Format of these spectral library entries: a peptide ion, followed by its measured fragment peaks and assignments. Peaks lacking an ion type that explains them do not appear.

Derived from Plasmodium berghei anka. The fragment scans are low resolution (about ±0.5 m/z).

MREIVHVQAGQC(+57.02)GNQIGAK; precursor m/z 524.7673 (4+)
add_peak(218.18, 112) = y2
add_peak(257.17, 74) = y3-H2O
add_peak(275.24, 537) = y3
add_peak(383.78, 506) = b6^2
add_peak(388.30, 281) = y4
add_peak(389.27, 79) = y4 isotope
add_peak(417.26, 76) = b3
add_peak(433.45, 281) = b7^2
add_peak(497.49, 1000) = b8^2
add_peak(499.28, 192) = y5-NH3
add_peak(516.34, 178) = y5
add_peak(530.34, 71) = b4
add_peak(532.81, 409) = b9^2
add_peak(561.59, 949) = b10^2
add_peak(601.35, 76) = a5
add_peak(613.29, 92) = y6-NH3
add_peak(625.47, 613) = b11^2
add_peak(629.32, 309) = b5
add_peak(630.34, 313) = y6
add_peak(631.33, 102) = y6 isotope
add_peak(670.34, 144) = y7-NH3
add_peak(687.35, 320) = y7
add_peak(688.34, 145) = y7 isotope
add_peak(734.07, 78) = b13^2
add_peak(766.36, 296) = b6
add_peak(767.35, 117) = b6 isotope
add_peak(830.33, 80) = y8-NH3
add_peak(837.47, 135) = a7
add_peak(847.35, 165) = y8
add_peak(865.40, 296) = b7
add_peak(866.41, 122) = b7 isotope
add_peak(993.50, 69) = b8
Posterior probability: 99%